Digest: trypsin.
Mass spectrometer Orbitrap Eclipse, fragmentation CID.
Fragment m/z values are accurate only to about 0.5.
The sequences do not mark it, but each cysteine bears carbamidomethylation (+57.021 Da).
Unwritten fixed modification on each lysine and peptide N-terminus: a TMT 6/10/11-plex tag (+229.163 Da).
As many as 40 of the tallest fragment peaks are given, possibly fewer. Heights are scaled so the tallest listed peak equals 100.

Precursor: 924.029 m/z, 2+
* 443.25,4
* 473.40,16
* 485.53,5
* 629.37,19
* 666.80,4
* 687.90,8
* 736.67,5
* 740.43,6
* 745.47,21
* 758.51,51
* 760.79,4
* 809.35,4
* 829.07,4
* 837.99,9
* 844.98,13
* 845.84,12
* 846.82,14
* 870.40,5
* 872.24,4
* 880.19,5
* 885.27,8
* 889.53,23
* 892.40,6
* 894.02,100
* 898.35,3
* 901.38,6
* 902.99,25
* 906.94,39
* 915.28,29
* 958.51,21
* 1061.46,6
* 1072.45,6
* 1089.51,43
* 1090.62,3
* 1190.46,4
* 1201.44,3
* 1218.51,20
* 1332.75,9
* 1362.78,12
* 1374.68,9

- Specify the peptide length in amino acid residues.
  Length: 11 residues.

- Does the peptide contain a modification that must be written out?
  No reportable modification.

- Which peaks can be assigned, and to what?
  {"473.40": "y2+", "629.37": "y3+", "758.51": "y4+", "958.51": "y6+", "1362.78": "y9+", "485.53": "b2+", "889.53": "b5+", "1089.51": "b7+", "1218.51": "b8+", "1374.68": "b9+", "687.90": "b9++", "740.43": "y4-H2O+", "870.40": "y5-NH3+", "1072.45": "b7-NH3+", "1201.44": "b8-NH3+", "1061.46": "a7+", "915.28": "prec-H2O++", "1090.62": "b7+ M+1"}

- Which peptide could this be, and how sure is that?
  VRFQEAEERPK - 0.99

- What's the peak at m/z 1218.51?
  The peak at m/z 1218.51 is assigned to b8+, which represents the first 8 residues (VRFQEAEE), charge 1+.

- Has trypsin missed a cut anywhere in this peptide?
  1, C-terminal to R2.

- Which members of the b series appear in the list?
  b2, b5, b7, b8 and b9.

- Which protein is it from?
  Heat shock protein 105 kDa (Hsph1, Q61699), residues 705 to 715.